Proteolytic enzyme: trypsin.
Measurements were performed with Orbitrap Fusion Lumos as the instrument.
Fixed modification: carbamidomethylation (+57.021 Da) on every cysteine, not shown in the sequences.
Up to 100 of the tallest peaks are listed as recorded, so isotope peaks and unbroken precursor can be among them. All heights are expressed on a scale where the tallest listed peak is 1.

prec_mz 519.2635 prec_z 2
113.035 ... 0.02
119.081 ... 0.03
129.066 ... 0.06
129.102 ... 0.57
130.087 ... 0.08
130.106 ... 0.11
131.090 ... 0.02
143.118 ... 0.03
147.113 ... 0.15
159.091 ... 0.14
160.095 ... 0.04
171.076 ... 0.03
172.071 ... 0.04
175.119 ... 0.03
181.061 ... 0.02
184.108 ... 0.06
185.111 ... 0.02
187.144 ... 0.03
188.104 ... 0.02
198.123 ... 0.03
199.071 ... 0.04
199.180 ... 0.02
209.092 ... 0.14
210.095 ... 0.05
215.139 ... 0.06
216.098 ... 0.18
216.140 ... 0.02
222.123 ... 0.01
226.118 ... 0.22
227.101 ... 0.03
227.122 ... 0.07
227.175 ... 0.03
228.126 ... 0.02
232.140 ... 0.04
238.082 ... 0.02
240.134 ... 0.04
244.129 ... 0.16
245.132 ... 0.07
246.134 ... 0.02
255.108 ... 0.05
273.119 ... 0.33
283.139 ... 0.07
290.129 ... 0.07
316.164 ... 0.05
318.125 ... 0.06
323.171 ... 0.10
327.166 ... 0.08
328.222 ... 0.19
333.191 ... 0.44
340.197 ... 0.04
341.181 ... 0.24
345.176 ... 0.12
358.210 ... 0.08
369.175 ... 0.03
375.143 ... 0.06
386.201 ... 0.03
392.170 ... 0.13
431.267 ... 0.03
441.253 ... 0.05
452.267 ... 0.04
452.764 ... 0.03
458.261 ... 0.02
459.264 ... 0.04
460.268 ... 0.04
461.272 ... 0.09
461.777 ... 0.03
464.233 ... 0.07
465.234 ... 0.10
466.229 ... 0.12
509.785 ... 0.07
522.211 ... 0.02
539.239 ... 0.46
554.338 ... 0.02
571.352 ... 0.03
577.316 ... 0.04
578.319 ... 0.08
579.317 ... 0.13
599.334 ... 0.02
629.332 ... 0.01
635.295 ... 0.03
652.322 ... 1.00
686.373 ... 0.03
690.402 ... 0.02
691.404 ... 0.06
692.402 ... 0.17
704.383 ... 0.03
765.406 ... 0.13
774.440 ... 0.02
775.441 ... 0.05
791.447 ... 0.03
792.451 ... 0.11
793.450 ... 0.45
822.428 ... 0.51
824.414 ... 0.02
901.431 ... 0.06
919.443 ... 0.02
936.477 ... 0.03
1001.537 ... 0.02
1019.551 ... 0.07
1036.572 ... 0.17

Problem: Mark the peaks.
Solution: 175.119 [y1 +R] | 232.140 [y2 +G] | 392.170 [y3 +C] | 539.239 [y4 +F] | 652.322 [y5 +L] | 765.406 [y6 +I] | 822.428 [y7 +G] | 936.477 [y8 +N] | 216.098 [b2 +TN] | 273.119 [b3 +G] | 386.201 [b4 +I] | 375.143 [y3-NH3] | 522.211 [y4-NH3] | 635.295 [y5-NH3] | 919.443 [y8-NH3] | 199.071 [b2-NH3] | 255.108 [b3-H2O] | 369.175 [b4-NH3] | 629.332 [b6-NH3] | 188.104 [a2] | 358.210 [a4] | 431.267 [int(GILF)]

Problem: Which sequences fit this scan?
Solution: TNGILFCGR - 99%

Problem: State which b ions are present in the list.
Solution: b2, b3 and b4.